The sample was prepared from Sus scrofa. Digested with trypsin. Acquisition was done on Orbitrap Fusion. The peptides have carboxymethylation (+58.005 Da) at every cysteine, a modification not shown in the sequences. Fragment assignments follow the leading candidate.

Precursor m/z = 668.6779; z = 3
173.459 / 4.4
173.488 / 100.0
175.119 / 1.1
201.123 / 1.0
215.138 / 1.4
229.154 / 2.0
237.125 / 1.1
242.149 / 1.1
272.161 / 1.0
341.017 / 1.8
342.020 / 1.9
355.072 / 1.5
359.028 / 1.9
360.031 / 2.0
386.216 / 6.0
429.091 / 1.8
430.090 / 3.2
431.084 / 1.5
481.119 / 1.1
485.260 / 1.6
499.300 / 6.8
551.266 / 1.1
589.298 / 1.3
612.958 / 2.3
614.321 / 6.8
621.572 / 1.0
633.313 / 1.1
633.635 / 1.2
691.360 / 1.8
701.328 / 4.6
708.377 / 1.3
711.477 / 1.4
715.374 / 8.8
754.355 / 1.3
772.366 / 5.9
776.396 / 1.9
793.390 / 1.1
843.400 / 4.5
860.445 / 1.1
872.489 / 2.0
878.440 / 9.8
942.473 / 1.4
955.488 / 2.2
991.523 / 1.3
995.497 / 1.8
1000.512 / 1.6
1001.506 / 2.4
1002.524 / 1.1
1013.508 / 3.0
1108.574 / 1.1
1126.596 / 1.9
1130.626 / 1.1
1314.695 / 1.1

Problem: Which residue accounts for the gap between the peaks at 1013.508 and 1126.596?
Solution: The separation is 113.088, consistent with leucine or isoleucine (L/I) at residue mass 113.084.

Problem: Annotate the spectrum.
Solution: 878.440 is y7 | 715.374 is y6 | 499.300 is y4 | 614.321 is y5 | 386.216 is y3 | 1013.508 is b9 | 1126.596 is b10 | 995.497 is b9-18 | 942.473 is b8 | 991.523 is y8 | 589.298 is y10^2 | 1108.574 is b10-18 | 175.119 is y1 | 272.161 is b3

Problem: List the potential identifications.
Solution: GLTIQQWDALYTDLPNR - secure

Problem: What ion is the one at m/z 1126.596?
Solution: m/z 1126.596 is b10: the first 10 residues (GLTIQQWDAL), charge 1+.

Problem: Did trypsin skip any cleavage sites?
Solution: None.

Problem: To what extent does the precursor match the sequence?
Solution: The expected m/z is 668.6777, making the error +0.3 ppm.

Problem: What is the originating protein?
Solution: Phosphoacetylglucosamine mutase (PGM3, F1RQM2), residues 434 to 450; number of other genes with the same peptide: 6.